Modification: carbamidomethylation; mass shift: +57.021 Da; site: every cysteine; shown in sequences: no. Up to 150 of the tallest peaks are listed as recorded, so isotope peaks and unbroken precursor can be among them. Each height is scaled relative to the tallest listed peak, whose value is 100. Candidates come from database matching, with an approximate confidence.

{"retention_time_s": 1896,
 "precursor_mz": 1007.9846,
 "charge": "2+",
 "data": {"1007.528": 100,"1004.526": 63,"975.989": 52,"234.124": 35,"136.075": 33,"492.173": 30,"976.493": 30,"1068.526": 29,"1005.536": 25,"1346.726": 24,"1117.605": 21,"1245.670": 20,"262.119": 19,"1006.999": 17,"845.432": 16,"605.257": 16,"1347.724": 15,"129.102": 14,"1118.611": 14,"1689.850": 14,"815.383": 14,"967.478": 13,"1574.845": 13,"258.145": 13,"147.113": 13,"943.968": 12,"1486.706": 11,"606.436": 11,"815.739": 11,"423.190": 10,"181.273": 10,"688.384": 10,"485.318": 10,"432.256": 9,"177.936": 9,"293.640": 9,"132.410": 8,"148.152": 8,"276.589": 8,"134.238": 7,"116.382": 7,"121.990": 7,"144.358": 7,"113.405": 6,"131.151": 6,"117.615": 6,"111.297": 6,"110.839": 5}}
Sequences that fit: {"NFDDLTQIPRPTGHM(+15.99)EK": "90%"}
Modified residues: oxidation on M15; Molecular formula: C86H135N25O29S; Calculated monoisotopic mass: 2013.9578 Da; Precursor error: -1.6 ppm; Explained intensity: 54%; Observed mass: 2013.955 Da; Residues the ladder does not order: N1-F2, T6-I8, P9-H14, M15-E16
Fragment annotation:
1004.526 y9-CH4SO
975.989 precursor-CH4SO^2+
234.124 a2
492.173 b4
976.493 precursor-CH4SO^2+ 13C
1068.526 y9
1005.536 y9-CH4SO 13C
1346.726 y12-CH4SO
1117.605 y10-CH4SO
1245.670 y11-CH4SO
262.119 b2
605.257 b5
1347.724 y12-CH4SO 13C
129.102 y1-H2O
1118.611 y10-CH4SO 13C
1689.850 y15-CH4SO
258.145 y2-H2O
147.113 y1
423.190 y3

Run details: The biological material was derived from Prevotella intermedia ATCC 25611 = DSM 20706. Experimental condition: strain: ATCC 25611; medium: brain-heart infusion and tryptic soy broth with hemin, vitamin K and cysteine; time: 24 h growth. Peptides were generated by digestion with trypsin. Run on Orbitrap Fusion Lumos.